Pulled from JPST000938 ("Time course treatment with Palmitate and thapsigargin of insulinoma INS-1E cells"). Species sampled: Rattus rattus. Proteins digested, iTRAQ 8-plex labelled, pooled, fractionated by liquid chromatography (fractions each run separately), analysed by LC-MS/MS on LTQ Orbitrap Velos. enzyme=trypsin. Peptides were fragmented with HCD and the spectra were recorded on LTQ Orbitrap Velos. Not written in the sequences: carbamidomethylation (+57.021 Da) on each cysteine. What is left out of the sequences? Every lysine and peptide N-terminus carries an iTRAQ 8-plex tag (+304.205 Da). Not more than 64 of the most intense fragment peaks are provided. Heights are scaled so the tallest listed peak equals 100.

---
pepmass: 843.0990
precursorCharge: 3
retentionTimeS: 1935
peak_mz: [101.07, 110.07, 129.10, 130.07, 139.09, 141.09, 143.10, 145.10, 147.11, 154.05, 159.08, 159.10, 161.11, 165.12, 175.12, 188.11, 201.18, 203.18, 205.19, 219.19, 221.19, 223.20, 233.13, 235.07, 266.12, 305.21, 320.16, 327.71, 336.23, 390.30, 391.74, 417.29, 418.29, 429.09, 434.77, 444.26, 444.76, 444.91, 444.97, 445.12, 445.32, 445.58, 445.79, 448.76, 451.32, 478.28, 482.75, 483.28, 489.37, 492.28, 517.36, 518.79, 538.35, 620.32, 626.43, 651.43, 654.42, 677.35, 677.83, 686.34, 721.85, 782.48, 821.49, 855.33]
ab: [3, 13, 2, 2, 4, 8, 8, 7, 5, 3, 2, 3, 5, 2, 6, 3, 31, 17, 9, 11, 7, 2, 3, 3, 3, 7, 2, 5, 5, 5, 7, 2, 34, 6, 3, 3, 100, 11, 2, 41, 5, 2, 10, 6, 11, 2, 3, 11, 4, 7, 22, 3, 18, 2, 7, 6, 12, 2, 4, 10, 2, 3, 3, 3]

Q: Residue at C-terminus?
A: Lysine, K.

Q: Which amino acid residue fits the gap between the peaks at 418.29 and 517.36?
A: The gap equals 99.07 and corresponds to valine (V), which has a residue mass of 99.07.

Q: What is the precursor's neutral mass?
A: Neutral mass: 2526.275 Da; formula: (m/z − 1.00728) × 3.

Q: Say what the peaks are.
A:
101.07  imm Q
110.07  imm H
305.21  intact tag
327.71  b3^2+
390.30  a1
391.74  b4^2+
418.29  b1
448.76  b5^2+
451.32  y1
483.28  b6-18^2+
489.37  a2
492.28  b6^2+
517.36  b2
518.79  b7-18^2+
538.35  y2
620.32  b9-17^2+
626.43  a3
651.43  y3
654.42  b3
677.83  b10-17^2+
686.34  b10^2+
721.85  b11^2+
782.48  b4
821.49  y5-64

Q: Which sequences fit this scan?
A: LVHQNSASDDAEASM[Oxidation]ISK (very strong, 99%)

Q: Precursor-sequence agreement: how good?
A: -3.7 ppm, based on a calculated m/z of 843.1021.

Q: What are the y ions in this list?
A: y1, y2 and y3.